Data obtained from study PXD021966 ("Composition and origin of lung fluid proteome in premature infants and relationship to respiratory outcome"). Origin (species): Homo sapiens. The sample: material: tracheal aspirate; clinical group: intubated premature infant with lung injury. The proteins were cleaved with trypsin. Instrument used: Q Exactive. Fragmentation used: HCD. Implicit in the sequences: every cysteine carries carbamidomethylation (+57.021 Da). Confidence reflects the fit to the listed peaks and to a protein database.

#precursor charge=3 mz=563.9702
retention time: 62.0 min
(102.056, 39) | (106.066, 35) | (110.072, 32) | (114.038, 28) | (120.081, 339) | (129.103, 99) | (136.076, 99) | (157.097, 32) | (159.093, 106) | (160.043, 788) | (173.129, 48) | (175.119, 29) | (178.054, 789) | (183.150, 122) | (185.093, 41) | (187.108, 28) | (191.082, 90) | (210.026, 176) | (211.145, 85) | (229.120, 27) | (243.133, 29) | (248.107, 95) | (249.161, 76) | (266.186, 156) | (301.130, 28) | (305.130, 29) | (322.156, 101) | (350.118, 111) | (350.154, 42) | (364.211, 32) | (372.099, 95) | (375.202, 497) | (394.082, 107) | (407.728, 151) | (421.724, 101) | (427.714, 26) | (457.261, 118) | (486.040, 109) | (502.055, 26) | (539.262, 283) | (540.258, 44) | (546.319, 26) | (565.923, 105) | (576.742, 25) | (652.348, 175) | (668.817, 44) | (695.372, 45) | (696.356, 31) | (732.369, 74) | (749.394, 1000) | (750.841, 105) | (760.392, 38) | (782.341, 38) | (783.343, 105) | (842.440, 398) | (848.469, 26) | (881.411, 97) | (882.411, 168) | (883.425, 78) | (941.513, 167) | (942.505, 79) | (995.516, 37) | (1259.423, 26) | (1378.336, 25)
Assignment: SPGDKPIFVPLSNYR
Chance of being right: 0.99
PTMs: none
Molecular formula: C78H120N20O22
Theoretical neutral mass: 1688.8886 Da
Protein match: Napsin-A (NAPSA, O96009)
Measured neutral mass: 1688.889 Da
Peptide ends: one end was not made by the enzyme
Annotation: {"Imm-F": 120.081, "Imm-Y": 136.076, "a2": 157.097, "y1": 175.119, "PI-28 internal": 183.150, "b2": 185.093, "PI internal": 211.145, "y6^2": 375.202, "b8^2": 421.724, "y4": 539.262, "y5": 652.348, "b7": 695.372, "y6-17": 732.369, "y6": 749.394, "b8": 842.440, "y7": 848.469, "b9": 941.513}